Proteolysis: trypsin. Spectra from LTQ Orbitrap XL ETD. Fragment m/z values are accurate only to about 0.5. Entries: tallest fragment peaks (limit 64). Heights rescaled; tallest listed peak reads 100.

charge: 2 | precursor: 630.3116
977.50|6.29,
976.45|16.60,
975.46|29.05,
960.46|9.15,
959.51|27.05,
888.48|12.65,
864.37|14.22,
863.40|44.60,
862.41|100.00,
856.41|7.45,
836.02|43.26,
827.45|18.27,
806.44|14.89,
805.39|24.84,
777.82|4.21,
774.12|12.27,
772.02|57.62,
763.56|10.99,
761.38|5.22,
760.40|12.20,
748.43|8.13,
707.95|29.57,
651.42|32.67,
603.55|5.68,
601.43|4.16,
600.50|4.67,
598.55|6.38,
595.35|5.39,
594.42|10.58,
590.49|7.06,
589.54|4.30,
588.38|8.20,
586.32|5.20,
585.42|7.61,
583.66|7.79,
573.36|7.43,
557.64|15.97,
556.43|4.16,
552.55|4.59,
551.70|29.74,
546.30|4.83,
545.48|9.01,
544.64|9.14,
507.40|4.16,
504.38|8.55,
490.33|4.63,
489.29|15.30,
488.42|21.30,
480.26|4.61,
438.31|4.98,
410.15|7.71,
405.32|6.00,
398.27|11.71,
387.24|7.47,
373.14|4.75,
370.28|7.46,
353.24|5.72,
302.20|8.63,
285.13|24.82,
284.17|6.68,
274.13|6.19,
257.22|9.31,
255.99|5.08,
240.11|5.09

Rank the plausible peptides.
GNIIGGC[Carbamidomethyl]VNEAR [confident, 99%]

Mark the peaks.
- y8, 862.41
- y8+i, 863.40
- y9, 975.46
- y7, 805.39
- b3, 285.13
- y9^2, 488.42
- y9+i, 976.45
- y4, 489.29
- y7+i, 806.44
- b4, 398.27
- a3, 257.22
- y5, 588.38
- y6, 748.43
- a4, 370.28
- b5-NH3, 438.31
- y4+i, 490.33

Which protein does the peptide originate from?
Aminopeptidase (TCDM_05225, V5BNS5), residues 187 to 198.

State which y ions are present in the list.
y4, y5, y6, y7, y8 and y9.

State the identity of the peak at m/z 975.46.
m/z 975.46 is due to y9, that is, the last 9 residues (IGGCVNEAR), charge 1+.

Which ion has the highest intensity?
The ion y8 gives the peak at m/z 862.41; it corresponds to the last 8 residues (GGCVNEAR), charge 1+.